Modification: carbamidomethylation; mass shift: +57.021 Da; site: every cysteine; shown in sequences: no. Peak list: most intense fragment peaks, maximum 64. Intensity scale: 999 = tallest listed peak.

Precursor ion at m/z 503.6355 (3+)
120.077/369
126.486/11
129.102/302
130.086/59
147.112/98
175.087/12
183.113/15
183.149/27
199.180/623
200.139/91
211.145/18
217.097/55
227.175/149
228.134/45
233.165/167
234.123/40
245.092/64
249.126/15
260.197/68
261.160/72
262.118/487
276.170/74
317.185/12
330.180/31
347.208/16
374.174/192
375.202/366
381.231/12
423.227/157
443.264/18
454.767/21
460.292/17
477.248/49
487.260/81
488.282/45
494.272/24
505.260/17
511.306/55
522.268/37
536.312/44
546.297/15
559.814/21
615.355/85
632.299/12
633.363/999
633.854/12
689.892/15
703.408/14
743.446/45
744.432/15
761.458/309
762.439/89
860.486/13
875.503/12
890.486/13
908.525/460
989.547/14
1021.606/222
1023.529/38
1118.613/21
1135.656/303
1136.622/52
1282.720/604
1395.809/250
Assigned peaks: 147.112 [y1]; 260.197 [y2]; 423.227 [y3]; 536.312 [y4]; 633.363 [y5]; 317.185 [y5^2]; 761.458 [y6]; 381.231 [y6^2]; 908.525 [y7]; 454.767 [y7^2]; 1021.606 [y8]; 511.306 [y8^2]; 1135.656 [y9]; 1282.720 [y10]; 1395.809 [y11]; 227.175 [b2]; 488.282 [b4]; 129.102 [y1-H2O]; 130.086 [y1-NH3]; 744.432 [y6-NH3]; 559.814 [y9-NH3^2]; 689.892 [y11-NH3^2]; 199.180 [a2]; 460.292 [a4]; 183.149 [internal PI-CO]; 200.139 [internal NL-CO]; 211.145 [internal PI]; 228.134 [internal NL]; 233.165 [internal LF-CO]; 234.123 [internal FN-CO]; 261.160 [internal LF]; 262.118 [internal FN]; 276.170 [internal FK]; 374.174 [internal PIM[+31.9898]]; 375.202 [internal LFN]; 487.260 [internal PIM[+31.9898]L]; 522.268 [internal FNLF]
Peptide call: LLFNLFKPIM[+31.9898]LK, fairly high, 90%
Modifications: dioxidation on M10
Precursor error: +0.7 ppm
Explained intensity: 85%
Bond coverage: 11 of 11
From protein: DNA ligase (SMACR_00082, A0A8S8ZKB7)
Precursor neutral mass: 1507.885 Da
Residues the ladder does not order: none

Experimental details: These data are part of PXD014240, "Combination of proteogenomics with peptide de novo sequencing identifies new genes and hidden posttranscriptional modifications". The biological source of the sample is Sordaria macrospora. Recorded for this sample: strain: R19027 (wild type); genotype: wild type; genome: PRJNA391581; material: mycelium; time: 7 days; medium: BMM liquid medium; method: trypsin digestion, pH 8. Proteolysis was carried out with trypsin.